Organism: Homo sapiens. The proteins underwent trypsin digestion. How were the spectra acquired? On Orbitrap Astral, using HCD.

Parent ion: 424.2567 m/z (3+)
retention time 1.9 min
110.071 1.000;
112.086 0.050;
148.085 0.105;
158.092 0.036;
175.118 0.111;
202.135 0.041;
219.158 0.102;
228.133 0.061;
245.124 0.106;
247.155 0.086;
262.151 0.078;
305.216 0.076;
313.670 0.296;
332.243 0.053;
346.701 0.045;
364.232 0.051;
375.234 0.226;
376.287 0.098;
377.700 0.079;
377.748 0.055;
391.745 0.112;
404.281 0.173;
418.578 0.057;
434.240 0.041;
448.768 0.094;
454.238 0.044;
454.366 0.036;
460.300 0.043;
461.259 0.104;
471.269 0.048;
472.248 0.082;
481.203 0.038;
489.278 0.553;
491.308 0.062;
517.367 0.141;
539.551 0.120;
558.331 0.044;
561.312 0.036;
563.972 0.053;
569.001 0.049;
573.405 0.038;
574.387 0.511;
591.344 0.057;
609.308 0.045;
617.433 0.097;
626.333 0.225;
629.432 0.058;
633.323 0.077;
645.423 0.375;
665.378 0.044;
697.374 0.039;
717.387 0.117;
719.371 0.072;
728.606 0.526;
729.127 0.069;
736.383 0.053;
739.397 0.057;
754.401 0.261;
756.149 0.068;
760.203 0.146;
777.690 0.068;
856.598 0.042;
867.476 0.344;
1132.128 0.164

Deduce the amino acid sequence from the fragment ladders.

Precursor m/z 424.2567 at 3+ works out to 1269.748 Da neutral mass.

y series, C-terminal end first, starting from the mass of water plus a proton (19.018):
y1 175.118: +156.100 = R
y2 262.151: +87.033 = S
y3 375.234: +113.083 = L/I
y4 489.278: +114.044 = N
y5 626.333: +137.055 = H
y6 697.374: +71.041 = A
y7 754.401: +57.027 = G
y8 867.476: +113.075 = L/I
The whole peptide (MH+) lies 403.28 above the last y ion, matching V with the terminal +304.21

We read the b series from the N-terminus, starting from a proton (1.007):
b1 404.281: +403.274 = V with the terminal +304.21
b2 517.367: +113.086 = L/I
b3 574.387: +57.020 = G
b4 645.423: +71.036 = A

The spectrum is assigned to (+304.21)-VLGAHNLSR, calculated mass 1269.748 Da. Telling L from I takes more than these masses.

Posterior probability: 99%
Peak labels: 175.118 (y1); 262.151 (y2); 375.234 (y3); 489.278 (y4); 626.333 (y5); 313.670 (y5++); 697.374 (y6); 754.401 (y7); 377.700 (y7++); 867.476 (y8); 434.240 (y8++); 404.281 (b1); 517.367 (b2); 574.387 (b3); 645.423 (b4); 391.745 (b5++); 448.768 (b6++); 158.092 (y1-NH3); 245.124 (y2-NH3); 471.269 (y4-H2O); 472.248 (y4-NH3); 609.308 (y5-NH3); 736.383 (y7-H2O); 376.287 (a1); 617.433 (a4); 418.578 (prec-NH3+++); 228.133 (int NL); 110.071 (imm. H); 112.086 (imm. R-NH3); 305.216 (tag ion)